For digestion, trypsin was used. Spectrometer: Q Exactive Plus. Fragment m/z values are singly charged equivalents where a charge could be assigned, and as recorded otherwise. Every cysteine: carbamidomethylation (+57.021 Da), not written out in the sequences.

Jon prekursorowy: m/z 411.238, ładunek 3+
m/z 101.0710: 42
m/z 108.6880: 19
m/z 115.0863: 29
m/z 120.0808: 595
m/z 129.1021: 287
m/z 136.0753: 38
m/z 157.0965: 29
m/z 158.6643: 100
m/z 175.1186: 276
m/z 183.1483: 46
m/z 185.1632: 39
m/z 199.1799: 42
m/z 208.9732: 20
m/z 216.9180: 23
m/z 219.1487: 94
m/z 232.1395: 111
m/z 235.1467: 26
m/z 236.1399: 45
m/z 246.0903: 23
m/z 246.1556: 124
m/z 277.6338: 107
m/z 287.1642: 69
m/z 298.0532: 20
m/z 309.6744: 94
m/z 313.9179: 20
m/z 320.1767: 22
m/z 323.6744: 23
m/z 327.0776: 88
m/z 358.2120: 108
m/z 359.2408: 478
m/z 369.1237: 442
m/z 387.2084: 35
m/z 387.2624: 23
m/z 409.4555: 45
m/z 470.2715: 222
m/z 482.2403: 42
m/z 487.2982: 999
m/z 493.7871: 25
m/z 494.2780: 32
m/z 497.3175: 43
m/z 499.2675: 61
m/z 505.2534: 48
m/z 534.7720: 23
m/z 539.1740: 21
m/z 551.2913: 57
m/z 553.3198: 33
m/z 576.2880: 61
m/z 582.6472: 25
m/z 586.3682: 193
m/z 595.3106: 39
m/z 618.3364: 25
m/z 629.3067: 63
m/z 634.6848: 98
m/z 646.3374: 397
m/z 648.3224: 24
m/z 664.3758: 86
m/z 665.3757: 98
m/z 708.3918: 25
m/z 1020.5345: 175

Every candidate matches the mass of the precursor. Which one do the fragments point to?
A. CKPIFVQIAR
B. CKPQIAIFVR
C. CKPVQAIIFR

A fits best. b and y ions matched in the spectrum: 9 for A, 1 for B and 1 for C.

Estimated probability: 0.99
What each peak is: immonium Q 101.07; immonium F 120.08; y1 175.12; y2 246.16; b5^2 323.67; internal-PIF 358.21; y3 359.24; y4-NH3 470.27; b4-NH3 482.24; y4 487.30; b8^2 493.79; b4 499.27; y5 586.37; b5-NH3 629.31; b5 646.34